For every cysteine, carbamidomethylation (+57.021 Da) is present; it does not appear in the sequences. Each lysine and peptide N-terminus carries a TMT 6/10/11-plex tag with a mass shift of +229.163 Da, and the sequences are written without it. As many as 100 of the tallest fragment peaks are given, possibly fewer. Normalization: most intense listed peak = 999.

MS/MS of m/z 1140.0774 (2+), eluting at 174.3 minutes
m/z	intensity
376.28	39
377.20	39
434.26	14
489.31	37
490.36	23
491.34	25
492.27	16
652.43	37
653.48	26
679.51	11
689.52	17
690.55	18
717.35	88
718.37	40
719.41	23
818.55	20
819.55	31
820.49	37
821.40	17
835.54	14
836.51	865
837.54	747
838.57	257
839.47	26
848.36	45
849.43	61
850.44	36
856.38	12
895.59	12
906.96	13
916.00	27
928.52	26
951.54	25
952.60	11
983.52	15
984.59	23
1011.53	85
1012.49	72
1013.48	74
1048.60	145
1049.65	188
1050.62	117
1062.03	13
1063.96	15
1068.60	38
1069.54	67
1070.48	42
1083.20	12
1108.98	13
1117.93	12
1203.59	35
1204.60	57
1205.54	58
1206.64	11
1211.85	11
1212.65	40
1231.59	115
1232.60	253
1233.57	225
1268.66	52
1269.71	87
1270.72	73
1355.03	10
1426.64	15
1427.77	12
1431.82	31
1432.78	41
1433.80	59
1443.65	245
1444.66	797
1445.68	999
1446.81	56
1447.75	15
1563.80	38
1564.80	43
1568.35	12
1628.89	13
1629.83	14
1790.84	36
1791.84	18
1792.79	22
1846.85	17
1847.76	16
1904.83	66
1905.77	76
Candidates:
1) FGGPEMYGYPDPSYLK - confident
Formula: C102[13C]8H157N19[15N]2O29S; Monoisotopic mass: 2278.1386 Da; Mass error: +0.7 ppm; Bond coverage: 12 of 15; Source protein: E3 ubiquitin-protein ligase DTX3L (DTX3L, Q8TDB6); Protein positions: 713-728; Organism: Homo sapiens; Precursor neutral mass: 2278.140 Da; Order not fixed by the main ion series: F1-G2, P4-E5, P12-S13
What each peak is: y1 at 376.28, b2 at 434.26, y2 at 489.31, b3 at 491.34, y3 at 652.43, b5 at 717.35, b5 isotope at 718.37, y5-NH3 at 819.55, a6 at 820.49, y5 at 836.51, b6 at 848.36, y6 at 951.54, y6 isotope at 952.60, b7 at 1011.53, y7 at 1048.60, b8 at 1068.60, a9 at 1203.59, b9 at 1231.59, y9 at 1268.66, y10 at 1431.82, b11 at 1443.65, b14 at 1790.84, b14 isotope at 1791.84

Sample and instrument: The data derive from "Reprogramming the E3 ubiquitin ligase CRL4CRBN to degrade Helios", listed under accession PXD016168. Sample: Homo sapiens. Recorded for this sample: run type: fraction series; strain: Jurkat; material: cells; health: T-cell acute lymphoblastic leukemia cell line; time: 4 hours; tmt channels: vehicle (DMSO) x3, ALV1 1 µM, ALV2 1 µM; fraction: 7. Peptides were generated by digestion with trypsin. Instrument: Orbitrap Fusion Lumos (fragmentation by CID). Fragment masses are of low resolution, good to about 0.5 m/z.